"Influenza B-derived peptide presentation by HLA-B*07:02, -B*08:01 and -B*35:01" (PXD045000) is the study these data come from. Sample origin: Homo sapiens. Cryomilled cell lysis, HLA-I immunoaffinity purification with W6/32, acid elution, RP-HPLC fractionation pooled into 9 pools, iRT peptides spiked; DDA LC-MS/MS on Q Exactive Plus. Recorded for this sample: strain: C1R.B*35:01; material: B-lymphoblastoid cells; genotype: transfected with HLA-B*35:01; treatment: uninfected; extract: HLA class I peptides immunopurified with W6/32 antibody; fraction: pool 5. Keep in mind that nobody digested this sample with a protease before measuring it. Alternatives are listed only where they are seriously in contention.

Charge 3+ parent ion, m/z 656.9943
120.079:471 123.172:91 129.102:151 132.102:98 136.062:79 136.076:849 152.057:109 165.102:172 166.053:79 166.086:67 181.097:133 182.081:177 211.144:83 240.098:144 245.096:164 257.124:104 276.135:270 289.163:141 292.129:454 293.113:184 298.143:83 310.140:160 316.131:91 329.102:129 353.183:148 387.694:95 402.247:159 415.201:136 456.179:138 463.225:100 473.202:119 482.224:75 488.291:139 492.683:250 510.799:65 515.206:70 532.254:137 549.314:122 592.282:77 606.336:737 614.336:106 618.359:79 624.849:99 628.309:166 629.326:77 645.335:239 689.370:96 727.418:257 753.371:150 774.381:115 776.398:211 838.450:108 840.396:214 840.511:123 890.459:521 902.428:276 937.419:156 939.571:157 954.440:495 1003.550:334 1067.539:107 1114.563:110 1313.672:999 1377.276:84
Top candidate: FQQQLEQLNSM(ox)GFINR 0.99
Error: +4.4 ppm
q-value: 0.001
Protein's organism: Homo sapiens
Observed mass: 1967.961 Da
Fragment ions:
606.336 y5+
954.440 y8+
120.079 immonium F
902.428 b7+
276.135 b2+
645.335 b5+
840.396 y7+
628.309 b5-NH3+
402.247 y3+
937.419 y8-NH3+
753.371 y6+
289.163 y2+
532.254 b4+
549.314 y4+
774.381 b6+
1067.539 y9+
689.370 y6-CH4SO+
Probably mixed in: M(ox)PAVKAIIYQY (2+, m/z 656.85): y1+ 182.081, b2+ 245.096, y2+ 310.140, b3+ 316.131, b4+ 415.201, y3+ 473.202, b6+ 614.336, b7+ 727.418